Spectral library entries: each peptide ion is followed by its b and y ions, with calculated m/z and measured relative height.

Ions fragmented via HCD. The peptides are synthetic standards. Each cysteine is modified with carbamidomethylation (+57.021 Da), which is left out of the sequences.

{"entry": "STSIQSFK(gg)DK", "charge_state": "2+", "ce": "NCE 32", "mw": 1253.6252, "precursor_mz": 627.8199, "msms": [[147.113, 0.100, "y1"], [189.087, 0.220, "b2"], [262.140, 0.110, "y2"], [276.119, 0.170, "b3"], [389.203, 0.050, "b4"], [433.722, 0.040, "y6^2"], [504.278, 0.320, "y3"], [533.780, 0.030, "y8^2"], [651.346, 0.290, "y4"], [738.378, 1.000, "y5"], [866.437, 0.830, "y6"], [979.521, 0.330, "y7"], [1066.553, 0.450, "y8"]]}

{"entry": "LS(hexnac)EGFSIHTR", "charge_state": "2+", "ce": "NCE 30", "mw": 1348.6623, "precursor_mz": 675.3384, "msms": [[175.119, 0.110, "y1"], [276.167, 0.180, "y2"], [307.174, 0.030, "y5^2"], [380.709, 0.040, "y6^2"], [409.219, 0.140, "y7^2"], [413.226, 0.340, "y3"], [473.741, 0.320, "y8^2"], [526.310, 0.190, "y4"], [613.342, 0.560, "y5"], [760.410, 0.220, "y6"], [817.432, 1.000, "y7"], [946.474, 0.550, "y8"]]}

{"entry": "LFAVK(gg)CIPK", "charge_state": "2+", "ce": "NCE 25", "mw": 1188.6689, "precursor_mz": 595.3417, "msms": [[147.113, 0.140, "y1"], [244.166, 0.480, "y2"], [261.160, 0.460, "b2"], [332.197, 0.280, "b3"], [357.250, 0.050, "y3"], [429.747, 0.090, "y6^2"], [431.265, 0.040, "b4"], [465.265, 0.610, "y7^2"], [517.280, 0.200, "y4"], [538.800, 0.400, "y8^2"], [673.403, 0.050, "b5"], [759.418, 0.480, "y5"], [833.434, 0.110, "b6"], [858.487, 0.320, "y6"], [929.524, 1.000, "y7"], [946.518, 0.320, "b7"], [1076.592, 0.080, "y8"]]}

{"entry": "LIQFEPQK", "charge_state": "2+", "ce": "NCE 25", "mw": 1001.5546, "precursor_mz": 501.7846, "msms": [[147.113, 0.040, "y1"], [227.175, 0.390, "b2"], [355.234, 0.130, "b3"], [372.224, 0.360, "y3"], [388.701, 0.220, "y6^2"], [445.243, 0.100, "y7^2"], [501.267, 0.070, "y4"], [631.345, 0.020, "b5"], [648.335, 0.370, "y5"], [776.394, 1.000, "y6"], [889.478, 0.070, "y7"]]}

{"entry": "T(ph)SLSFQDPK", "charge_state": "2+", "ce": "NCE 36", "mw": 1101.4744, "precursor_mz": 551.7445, "msms": [[147.113, 0.110, "y1"], [244.166, 1.000, "y2"], [359.193, 0.050, "y3"], [487.251, 0.040, "y4"], [634.320, 0.090, "y5"], [721.352, 0.330, "y6"], [834.436, 0.050, "y7"], [921.468, 0.070, "y8"]]}